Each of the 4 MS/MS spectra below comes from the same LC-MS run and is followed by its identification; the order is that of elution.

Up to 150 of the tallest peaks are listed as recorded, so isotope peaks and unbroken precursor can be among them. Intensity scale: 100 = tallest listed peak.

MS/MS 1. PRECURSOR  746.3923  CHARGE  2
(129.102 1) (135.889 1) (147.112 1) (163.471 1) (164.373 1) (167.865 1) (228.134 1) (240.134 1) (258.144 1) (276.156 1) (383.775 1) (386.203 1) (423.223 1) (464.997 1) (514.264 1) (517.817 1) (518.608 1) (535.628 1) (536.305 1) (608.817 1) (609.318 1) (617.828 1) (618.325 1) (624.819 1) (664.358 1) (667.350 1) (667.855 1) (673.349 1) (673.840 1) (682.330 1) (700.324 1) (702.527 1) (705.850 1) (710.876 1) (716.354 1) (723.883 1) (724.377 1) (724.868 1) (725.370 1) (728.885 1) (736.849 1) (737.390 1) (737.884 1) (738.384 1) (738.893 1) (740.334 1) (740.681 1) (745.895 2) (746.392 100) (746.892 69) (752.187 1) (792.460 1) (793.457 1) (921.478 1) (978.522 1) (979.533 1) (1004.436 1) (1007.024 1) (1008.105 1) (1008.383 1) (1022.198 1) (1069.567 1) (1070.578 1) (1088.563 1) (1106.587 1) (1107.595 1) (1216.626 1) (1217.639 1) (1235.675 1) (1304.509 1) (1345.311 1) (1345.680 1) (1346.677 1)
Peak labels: 129.102 y1-H2O, 147.112 y1, 228.134 internal VQ, 240.134 b3-H2O, 258.144 b3, 276.156 y2, 386.203 b4, 423.223 y3, 514.264 b5, 536.305 y4, 608.817 b11^2+, 609.318 y10-NH3^2+, 617.828 y10^2+, 618.325 y10^2+ M+1, 664.358 y5, 667.350 y11^2+, 667.855 y11^2+ M+1, 673.349 b12^2+, 700.324 b7, 710.876 y12^2+, 737.390 parent-H2O^2+, 737.884 parent-NH3^2+, 738.384 parent-NH3^2+ M+1, 746.392 parent^2+, 746.892 parent^2+ M+1, 792.460 y6, 793.457 y6 M+1, 978.522 y8, 979.533 y8 M+1, 1069.567 b10, 1070.578 b10 M+1, 1088.563 y9-H2O, 1106.587 y9, 1107.595 y9 M+1, 1216.626 b11, 1217.639 b11 M+1, 1345.680 b12, 1346.677 b12 M+1
Possible sequences: {"ASVQQGEKQLFEK": "very strong, 99%"}
Formula: C65H106N18O22; Share of listed intensity explained: 98%; Residues whose order the peaks leave open: G6-E7

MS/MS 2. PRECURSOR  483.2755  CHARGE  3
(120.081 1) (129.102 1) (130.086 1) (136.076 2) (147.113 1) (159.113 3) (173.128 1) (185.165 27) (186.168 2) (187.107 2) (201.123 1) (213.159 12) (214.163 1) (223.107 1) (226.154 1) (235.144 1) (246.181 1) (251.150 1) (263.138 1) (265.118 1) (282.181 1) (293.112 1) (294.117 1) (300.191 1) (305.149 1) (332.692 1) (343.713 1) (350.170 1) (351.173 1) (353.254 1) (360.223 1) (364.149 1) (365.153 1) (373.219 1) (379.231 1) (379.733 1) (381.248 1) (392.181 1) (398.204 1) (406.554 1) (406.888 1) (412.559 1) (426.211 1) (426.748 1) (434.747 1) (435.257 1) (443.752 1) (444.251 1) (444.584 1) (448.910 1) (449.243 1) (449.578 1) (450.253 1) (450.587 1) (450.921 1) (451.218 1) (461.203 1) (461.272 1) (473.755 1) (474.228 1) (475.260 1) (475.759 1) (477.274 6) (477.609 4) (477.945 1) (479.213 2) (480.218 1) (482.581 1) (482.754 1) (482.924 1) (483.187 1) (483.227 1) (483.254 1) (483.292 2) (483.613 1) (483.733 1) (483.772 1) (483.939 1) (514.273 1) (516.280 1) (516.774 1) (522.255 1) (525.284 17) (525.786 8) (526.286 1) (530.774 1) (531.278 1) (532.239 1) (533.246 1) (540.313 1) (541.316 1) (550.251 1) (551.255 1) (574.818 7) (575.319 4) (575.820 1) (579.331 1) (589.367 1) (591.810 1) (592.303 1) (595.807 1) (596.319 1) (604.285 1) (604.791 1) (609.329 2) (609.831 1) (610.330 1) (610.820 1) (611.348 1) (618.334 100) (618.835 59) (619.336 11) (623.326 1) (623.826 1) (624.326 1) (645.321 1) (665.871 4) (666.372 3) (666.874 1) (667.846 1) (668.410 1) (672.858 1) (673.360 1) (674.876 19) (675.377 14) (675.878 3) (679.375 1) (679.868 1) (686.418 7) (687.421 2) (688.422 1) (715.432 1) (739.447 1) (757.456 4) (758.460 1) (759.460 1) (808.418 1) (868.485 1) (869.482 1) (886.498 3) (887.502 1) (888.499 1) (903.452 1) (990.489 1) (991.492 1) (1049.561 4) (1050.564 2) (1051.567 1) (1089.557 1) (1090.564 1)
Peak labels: 129.102 y1-H2O, 130.086 y1-NH3, 136.076 immonium Y, 147.113 y1, 159.113 internal SV-CO, 173.128 internal LS-CO, 185.165 a2, 186.168 a2 M+1, 187.107 internal SV, 201.123 internal LS, 213.159 b2, 214.163 b2 M+1, 226.154 internal PK, 235.144 internal VY-CO, 246.181 y2, 263.138 internal VY, 265.118 internal YE-CO, 282.181 b3-H2O, 293.112 internal YE, 294.117 internal YE M+1, 300.191 b3, 343.713 y6^2+, 350.170 internal SVY, 351.173 internal SVY M+1, 360.223 y3, 364.149 internal YEA, 365.153 internal YEA M+1, 379.231 y7^2+, 379.733 y7^2+ M+1, 381.248 b4-H2O, 392.181 internal VYE, 412.559 y11^3+, 434.747 y8-H2O^2+, 443.752 y8^2+, 444.251 y8^2+ M+1, 450.253 y12^3+, 450.587 y12^3+ M+1, 450.921 y12^3+ M+2, 461.203 internal YEAP, 461.272 y4, 477.274 parent-H2O^3+, 477.609 parent-H2O^3+ M+1, 477.945 parent-H2O^3+ M+2, 479.213 internal SVYE, 480.218 internal SVYE M+1, 516.280 y9-H2O^2+, 516.774 y9-NH3^2+, 525.284 y9^2+, 525.786 y9^2+ M+1, 526.286 y9^2+ M+2, 540.313 internal PKTNV, 541.316 internal PKTNV M+1, 574.818 y10^2+, 575.319 y10^2+ M+1, 575.820 y10^2+ M+2, 589.367 y5, 609.329 y11-H2O^2+, 609.831 y11-H2O^2+ M+1, 610.330 y11-H2O^2+ M+2, 618.334 y11^2+, 618.835 y11^2+ M+1, 619.336 y11^2+ M+2, 665.871 y12-H2O^2+, 666.372 y12-H2O^2+ M+1, 666.874 y12-H2O^2+ M+2, 668.410 y6-H2O, 674.876 y12^2+, 675.377 y12^2+ M+1, 675.878 y12^2+ M+2, 686.418 y6, 687.421 y6 M+1, 688.422 y6 M+2, 739.447 y7-H2O, 757.456 y7, 758.460 y7 M+1, 759.460 y7 M+2, 868.485 y8-H2O, 869.482 y8-H2O M+1, 886.498 y8, 887.502 y8 M+1, 888.499 y8 M+2, 1049.561 y9, 1050.564 y9 M+1, 1051.567 y9 M+2
Possible sequences: {"VLSVYEAPKTNVK": "very strong, 99%"}
Formula: C66H110N16O20; Share of listed intensity explained: 94%; Residues whose order the peaks leave open: none

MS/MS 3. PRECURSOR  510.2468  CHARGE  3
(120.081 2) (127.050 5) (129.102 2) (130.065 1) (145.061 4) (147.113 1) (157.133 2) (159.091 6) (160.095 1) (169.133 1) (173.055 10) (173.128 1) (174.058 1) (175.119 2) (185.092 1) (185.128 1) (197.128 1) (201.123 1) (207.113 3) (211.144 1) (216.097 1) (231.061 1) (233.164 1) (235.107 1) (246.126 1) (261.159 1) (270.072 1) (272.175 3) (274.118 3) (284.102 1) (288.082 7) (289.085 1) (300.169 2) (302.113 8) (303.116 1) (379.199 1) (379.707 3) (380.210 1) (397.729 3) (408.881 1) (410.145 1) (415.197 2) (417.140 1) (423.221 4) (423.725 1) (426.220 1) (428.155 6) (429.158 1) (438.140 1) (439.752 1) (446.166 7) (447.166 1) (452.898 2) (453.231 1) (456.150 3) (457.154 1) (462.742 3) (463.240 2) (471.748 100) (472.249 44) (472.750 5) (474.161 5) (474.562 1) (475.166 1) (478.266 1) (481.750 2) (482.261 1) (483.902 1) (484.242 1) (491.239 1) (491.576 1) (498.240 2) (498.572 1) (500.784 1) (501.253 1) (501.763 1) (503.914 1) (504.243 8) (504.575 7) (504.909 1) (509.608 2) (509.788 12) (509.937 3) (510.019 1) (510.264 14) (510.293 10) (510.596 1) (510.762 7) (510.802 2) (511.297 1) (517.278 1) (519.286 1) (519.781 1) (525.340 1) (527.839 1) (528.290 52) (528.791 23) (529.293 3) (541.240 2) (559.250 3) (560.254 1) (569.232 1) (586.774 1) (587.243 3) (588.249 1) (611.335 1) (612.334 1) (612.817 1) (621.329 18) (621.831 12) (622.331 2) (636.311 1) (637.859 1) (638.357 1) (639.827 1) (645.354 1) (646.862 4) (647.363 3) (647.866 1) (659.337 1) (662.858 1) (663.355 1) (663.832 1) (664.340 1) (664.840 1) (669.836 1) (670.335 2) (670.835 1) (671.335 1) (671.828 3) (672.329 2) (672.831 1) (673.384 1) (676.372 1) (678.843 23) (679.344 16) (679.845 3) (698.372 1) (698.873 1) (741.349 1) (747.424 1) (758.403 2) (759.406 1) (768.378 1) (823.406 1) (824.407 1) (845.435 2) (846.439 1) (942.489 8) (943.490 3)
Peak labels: 120.081 immonium F, 145.061 a2, 159.091 immonium W, 160.095 immonium W M+1, 173.055 b2, 174.058 b2 M+1, 175.119 y1, 185.092 internal PS, 207.113 internal SF-CO, 211.144 internal IP, 231.061 internal DD, 235.107 internal SF, 270.072 b3-H2O, 272.175 internal WI-CO, 274.118 internal DW-CO, 288.082 b3, 289.085 b3 M+1, 300.169 internal WI, 302.113 internal DW, 303.116 internal DW M+1, 379.707 y6^2+, 380.210 y6^2+ M+1, 415.197 internal DWI, 417.140 internal DDW, 423.221 y7^2+, 423.725 y7^2+ M+1, 426.220 y3, 446.166 a4, 447.166 a4 M+1, 452.898 y11^3+, 453.231 y11^3+ M+1, 456.150 b4-H2O, 457.154 b4-H2O M+1, 462.742 y8-H2O^2+, 463.240 y8-H2O^2+ M+1, 471.748 y8^2+, 472.249 y8^2+ M+1, 472.750 y8^2+ M+2, 474.161 b4, 475.166 b4 M+1, 491.239 y12^3+, 491.576 y12^3+ M+1, 504.243 parent-H2O^3+, 504.575 parent-H2O^3+ M+1, 504.909 parent-H2O^3+ M+2, 517.278 internal PSFGK, 519.286 y9-H2O^2+, 519.781 y9-NH3^2+, 528.290 y9^2+, 528.791 y9^2+ M+1, 529.293 y9^2+ M+2, 559.250 a5, 560.254 a5 M+1, 569.232 b5-H2O, 587.243 b5, 588.249 b5 M+1, 611.335 y5, 612.334 y5 M+1, 612.817 y10-NH3^2+, 621.329 y10^2+, 621.831 y10^2+ M+1, 622.331 y10^2+ M+2, 669.836 y11-H2O^2+, 670.335 y11-NH3^2+, 670.835 y11-NH3^2+ M+1, 671.335 y11-NH3^2+ M+2, 678.843 y11^2+, 679.344 y11^2+ M+1, 679.845 y11^2+ M+2, 758.403 y6, 759.406 y6 M+1, 845.435 y7, 846.439 y7 M+1, 942.489 y8, 943.490 y8 M+1
Possible sequences: {"GDDWIPSFGKNHR": "very strong, 99%"}
Formula: C68H97N21O20; Share of listed intensity explained: 78%; Residues whose order the peaks leave open: G9-K10, N11-H12

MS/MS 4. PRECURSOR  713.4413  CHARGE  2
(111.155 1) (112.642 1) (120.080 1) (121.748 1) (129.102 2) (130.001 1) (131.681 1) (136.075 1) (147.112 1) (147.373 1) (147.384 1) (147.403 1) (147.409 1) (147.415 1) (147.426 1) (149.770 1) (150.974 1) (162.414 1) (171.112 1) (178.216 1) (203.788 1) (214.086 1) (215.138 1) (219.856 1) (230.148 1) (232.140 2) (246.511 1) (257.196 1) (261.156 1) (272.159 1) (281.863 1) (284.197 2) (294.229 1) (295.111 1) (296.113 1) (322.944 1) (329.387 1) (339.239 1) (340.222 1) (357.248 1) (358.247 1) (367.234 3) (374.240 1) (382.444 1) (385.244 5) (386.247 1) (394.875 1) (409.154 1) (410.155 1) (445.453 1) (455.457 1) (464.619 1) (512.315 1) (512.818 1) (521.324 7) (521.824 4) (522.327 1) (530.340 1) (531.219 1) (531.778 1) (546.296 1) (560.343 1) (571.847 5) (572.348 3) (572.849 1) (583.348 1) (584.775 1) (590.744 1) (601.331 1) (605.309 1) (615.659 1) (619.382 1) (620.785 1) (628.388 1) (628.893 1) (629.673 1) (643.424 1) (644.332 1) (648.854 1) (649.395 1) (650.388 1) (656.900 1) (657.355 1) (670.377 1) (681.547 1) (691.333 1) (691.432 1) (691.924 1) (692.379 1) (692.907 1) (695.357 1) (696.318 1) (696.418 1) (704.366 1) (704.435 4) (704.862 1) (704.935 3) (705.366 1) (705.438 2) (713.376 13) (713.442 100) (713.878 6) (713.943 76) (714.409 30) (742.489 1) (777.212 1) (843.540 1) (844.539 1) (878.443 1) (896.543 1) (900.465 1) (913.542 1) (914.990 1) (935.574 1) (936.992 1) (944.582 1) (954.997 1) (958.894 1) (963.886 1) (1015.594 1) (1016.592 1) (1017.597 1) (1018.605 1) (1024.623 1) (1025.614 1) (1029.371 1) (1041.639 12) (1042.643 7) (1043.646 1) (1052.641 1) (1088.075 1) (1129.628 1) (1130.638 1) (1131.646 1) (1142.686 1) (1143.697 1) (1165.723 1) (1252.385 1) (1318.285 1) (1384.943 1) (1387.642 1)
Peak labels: 129.102 y1-H2O, 147.112 y1, 171.112 b2, 215.138 internal LT, 261.156 y2, 272.159 internal GLT, 284.197 b3, 357.248 a4, 367.234 b4-H2O, 374.240 y3, 385.244 b4, 386.247 b4 M+1, 512.315 y9-H2O^2+, 512.818 y9-H2O^2+ M+1, 521.324 y9^2+, 521.824 y9^2+ M+1, 522.327 y9^2+ M+2, 530.340 y4, 571.847 y10^2+, 572.348 y10^2+ M+1, 572.849 y10^2+ M+2, 583.348 b6, 619.382 y11-H2O^2+, 628.388 y11^2+, 628.893 y11^2+ M+1, 643.424 y5, 656.900 y12^2+, 704.435 parent-H2O^2+, 704.935 parent-H2O^2+ M+1, 705.438 parent-H2O^2+ M+2, 713.442 parent^2+, 713.943 parent^2+ M+1, 742.489 y6, 843.540 y7, 844.539 y7 M+1, 896.543 b9, 944.582 y8, 1041.639 y9, 1042.643 y9 M+1, 1043.646 y9 M+2, 1052.641 b10, 1142.686 y10, 1143.697 y10 M+1, 1165.723 b11
Possible sequences: {"LGLTPTTVIRLNK": "very strong, 99%"}
Formula: C64H116N18O18; Share of listed intensity explained: 74%; Residues whose order the peaks leave open: none

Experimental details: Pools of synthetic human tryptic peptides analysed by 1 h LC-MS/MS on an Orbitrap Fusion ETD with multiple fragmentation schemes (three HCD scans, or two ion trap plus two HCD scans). Recorded for this sample: run type: standard. Precursor fragmentation: HCD. The sample consists of synthetic peptides.